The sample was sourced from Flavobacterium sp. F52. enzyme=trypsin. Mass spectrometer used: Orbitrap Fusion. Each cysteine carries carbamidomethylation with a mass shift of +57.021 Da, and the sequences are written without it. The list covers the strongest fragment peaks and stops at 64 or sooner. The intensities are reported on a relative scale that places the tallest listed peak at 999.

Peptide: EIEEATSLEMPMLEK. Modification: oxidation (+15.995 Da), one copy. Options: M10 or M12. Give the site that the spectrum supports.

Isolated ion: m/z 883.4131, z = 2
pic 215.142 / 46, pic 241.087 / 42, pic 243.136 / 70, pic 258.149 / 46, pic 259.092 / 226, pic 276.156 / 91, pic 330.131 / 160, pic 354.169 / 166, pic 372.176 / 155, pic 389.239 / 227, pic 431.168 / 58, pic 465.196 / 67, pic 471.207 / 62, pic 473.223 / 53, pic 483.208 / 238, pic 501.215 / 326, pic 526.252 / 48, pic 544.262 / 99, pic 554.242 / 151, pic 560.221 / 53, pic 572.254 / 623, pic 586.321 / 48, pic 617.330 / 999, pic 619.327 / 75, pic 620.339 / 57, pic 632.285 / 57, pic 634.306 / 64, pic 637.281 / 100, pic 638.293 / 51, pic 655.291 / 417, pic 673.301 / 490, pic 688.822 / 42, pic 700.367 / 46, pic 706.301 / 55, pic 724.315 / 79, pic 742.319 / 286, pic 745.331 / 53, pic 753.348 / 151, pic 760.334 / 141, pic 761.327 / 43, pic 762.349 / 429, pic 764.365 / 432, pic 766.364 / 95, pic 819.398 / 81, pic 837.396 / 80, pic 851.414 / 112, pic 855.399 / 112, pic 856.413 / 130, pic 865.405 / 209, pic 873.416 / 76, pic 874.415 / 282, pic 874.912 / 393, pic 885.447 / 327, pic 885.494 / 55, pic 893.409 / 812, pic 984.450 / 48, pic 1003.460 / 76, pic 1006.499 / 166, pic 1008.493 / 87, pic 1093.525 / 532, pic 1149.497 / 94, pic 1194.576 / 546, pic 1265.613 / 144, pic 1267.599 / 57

The ion evidence from y5 at 617.330 and b10 at 1149.497 matches a modified M10 and not a modification on M12. The site turns out to be M10: EIEEATSLEM(ox)PMLEK.

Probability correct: 0.99
Peak identities: 215.142 a2; 243.136 b2; 258.149 y2-H2O; 259.092 int EE; 276.156 y2; 330.131 int EEA; 354.169 b3-H2O; 372.176 b3; 389.239 y3; 473.223 a4; 483.208 b4-H2O; 501.215 b4; 544.262 a5; 554.242 b5-H2O; 572.254 b5; 617.330 y5; 655.291 b6-H2O; 673.301 b6; 688.822 y12-H2O 2+; 700.367 y6-CH4SO; 742.319 b7-H2O; 753.348 y13-H2O 2+; 760.334 b7; 762.349 y13 2+; 764.365 y6; 851.414 parent-CH4SO 2+; 855.399 b8-H2O; 873.416 b8; 874.415 parent-H2O 2+; 874.912 parent-NH3 2+; 893.409 y7; 984.450 b9-H2O; 1006.499 y8; 1093.525 y9; 1149.497 b10; 1194.576 y10; 1265.613 y11